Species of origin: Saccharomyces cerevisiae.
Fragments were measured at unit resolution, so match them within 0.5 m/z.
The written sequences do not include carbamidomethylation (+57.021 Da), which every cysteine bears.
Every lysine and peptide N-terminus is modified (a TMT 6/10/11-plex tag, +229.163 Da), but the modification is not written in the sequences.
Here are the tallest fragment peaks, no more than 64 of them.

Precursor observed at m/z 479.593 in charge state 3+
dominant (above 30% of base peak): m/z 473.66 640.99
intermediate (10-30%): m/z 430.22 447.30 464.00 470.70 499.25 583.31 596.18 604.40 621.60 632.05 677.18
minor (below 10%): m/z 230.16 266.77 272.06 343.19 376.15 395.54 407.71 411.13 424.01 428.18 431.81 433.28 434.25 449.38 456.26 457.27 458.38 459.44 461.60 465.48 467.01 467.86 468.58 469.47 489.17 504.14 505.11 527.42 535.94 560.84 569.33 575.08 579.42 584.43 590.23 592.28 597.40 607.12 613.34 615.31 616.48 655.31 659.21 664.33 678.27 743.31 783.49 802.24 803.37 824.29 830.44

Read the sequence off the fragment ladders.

In neutral form, the 3+ precursor at m/z 479.593 has a mass of 1435.757 Da.

y series | from C-terminus | start H2O + H+ (19.018):
y2 272.06: +253.04 = perhaps P + R (order unknown)
y3 428.18: +156.12 = R
y4 499.25: +71.07 = A
y5 613.34: +114.09 = N
Taking the last y ion from MH+ leaves 823.42 = a gap, not read here

b fragments, read from the N-terminus, starting with one proton (1.007):
b2 430.22: +429.21 = perhaps A + E, or L/I + S, or T + V, after taking off the terminal +229.16 (order unknown)
b3 590.23: +160.01 = C(+57.02)
b4 677.18: +86.95 = S
b5 824.29: +147.11 = F

Reading, N- to C-terminus: [gap 429.21]CSFNAR[gap 253.04] (unresolved stretches are given as masses).

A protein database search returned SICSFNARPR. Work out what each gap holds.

429.21: [+229.1629]-SI, 429.279 by calculation
253.04: PR, 253.154 by calculation
Calculated mass 1435.756 Da; observed 1435.757 Da.

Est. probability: 0.99
Peak assignments: y2 = 272.06; y3 = 428.18; b2 = 430.22; b6++ = 469.47; precursor-H2O+++ = 473.66; y4 = 499.25; y8++ = 504.14; b8++ = 583.31; b3 = 590.23; y5 = 613.34; b9++ = 632.05; b4 = 677.18; b4 M+1 = 678.27; b5 = 824.29